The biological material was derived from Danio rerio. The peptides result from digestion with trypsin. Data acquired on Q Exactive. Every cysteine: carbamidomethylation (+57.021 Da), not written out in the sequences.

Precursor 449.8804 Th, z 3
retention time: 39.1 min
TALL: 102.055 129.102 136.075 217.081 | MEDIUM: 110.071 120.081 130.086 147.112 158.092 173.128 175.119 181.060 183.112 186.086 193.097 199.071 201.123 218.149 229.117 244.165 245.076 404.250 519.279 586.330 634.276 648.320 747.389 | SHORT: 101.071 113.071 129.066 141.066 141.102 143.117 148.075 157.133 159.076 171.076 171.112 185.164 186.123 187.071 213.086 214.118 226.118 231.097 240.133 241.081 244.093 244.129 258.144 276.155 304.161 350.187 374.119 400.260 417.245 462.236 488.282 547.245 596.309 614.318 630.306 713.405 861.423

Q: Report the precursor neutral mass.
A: Using (m/z − 1.00728) × 3, the mass is 1346.619 Da.

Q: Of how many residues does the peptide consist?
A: Residue count: 11.

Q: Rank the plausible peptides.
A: LDEENVEDKEK
Confidence in the match: very strong
Other possibilities: none close

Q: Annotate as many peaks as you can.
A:
102.06,immonium E
129.10,y1-H2O
130.09,y1-NH3
147.11,y1
201.12,a2
229.12,b2
258.14,y2-H2O
276.16,y2
374.12,int DEE
404.25,y3
519.28,y4
630.31,y5-H2O
648.32,y5
747.39,y6
861.42,y7

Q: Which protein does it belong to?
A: calpain-2 (capn2b, Q504F5), residues 389 to 399.

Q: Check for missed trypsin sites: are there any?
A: Count: 1. Location: after K9.

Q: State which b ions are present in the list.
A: b2.